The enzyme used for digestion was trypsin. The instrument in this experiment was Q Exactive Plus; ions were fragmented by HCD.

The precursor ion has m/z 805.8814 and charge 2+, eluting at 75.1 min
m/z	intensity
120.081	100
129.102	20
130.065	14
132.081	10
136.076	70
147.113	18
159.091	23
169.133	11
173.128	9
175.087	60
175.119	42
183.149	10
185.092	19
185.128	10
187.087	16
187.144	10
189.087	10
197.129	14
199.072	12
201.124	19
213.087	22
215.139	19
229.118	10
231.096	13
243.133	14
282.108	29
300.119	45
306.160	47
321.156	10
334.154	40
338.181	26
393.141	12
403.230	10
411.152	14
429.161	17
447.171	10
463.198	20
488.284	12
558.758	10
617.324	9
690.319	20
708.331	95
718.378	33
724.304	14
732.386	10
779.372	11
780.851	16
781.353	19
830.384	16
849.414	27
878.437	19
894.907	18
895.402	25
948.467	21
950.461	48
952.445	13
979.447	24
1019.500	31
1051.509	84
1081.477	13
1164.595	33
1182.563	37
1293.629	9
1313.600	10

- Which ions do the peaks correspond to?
  175.119 y1, 488.284 y4, 617.324 y5, 718.378 y6, 849.414 y7, 950.461 y8, 1051.509 y9, 1164.595 y10, 1293.629 y11, 447.171 b4, 199.072 b2-H2O, 300.119 b3-H2O, 429.161 b4-H2O, 189.087 a2

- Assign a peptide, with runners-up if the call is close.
  ESTELTTMTEEALR
Confidence: 99%
Other candidates: none

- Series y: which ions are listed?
  y1, y4, y5, y6, y7, y8, y9, y10 and y11.

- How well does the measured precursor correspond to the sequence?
  The mass error is -1.4 ppm, as the calculated m/z is 805.8825.

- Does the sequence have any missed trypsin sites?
  No, none.